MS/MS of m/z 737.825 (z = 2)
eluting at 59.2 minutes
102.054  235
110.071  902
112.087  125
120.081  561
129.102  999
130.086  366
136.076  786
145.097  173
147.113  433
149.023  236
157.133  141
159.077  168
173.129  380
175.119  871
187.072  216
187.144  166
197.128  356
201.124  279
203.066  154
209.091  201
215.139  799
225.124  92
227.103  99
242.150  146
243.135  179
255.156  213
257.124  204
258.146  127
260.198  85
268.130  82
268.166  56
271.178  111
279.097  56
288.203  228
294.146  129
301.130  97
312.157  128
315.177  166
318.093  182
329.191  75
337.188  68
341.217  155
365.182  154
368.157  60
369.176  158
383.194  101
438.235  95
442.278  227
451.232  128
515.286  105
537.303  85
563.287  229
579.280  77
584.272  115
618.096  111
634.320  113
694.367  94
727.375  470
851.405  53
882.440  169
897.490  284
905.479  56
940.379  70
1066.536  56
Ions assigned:
147.11 → y(1) +K
438.24 → y(4) +SGF
537.30 → y(5) +V
579.28 → y(11)++
203.07 → b(2) +SD
318.09 → b(3) +D
129.10 → y(1)-H2O
130.09 → y(1)-NH3
120.08 → imm. F
Putative IDs:
  SDDFQSNGSVSGFK (confidence 90%)
Intensity explained: 21%
Bonds covered: 5 of 13
Protein match: U4/U6 small nuclear ribonucleoprotein Prp31 (G4LW82)
Protein positions: 40-53
Protein's organism: Schistosoma mansoni

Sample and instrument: The sample was taken from Schistosoma mansoni. The sample: material: male head; time: adult, 45 days after mouse infection; sex: male. Cleavage enzyme: trypsin.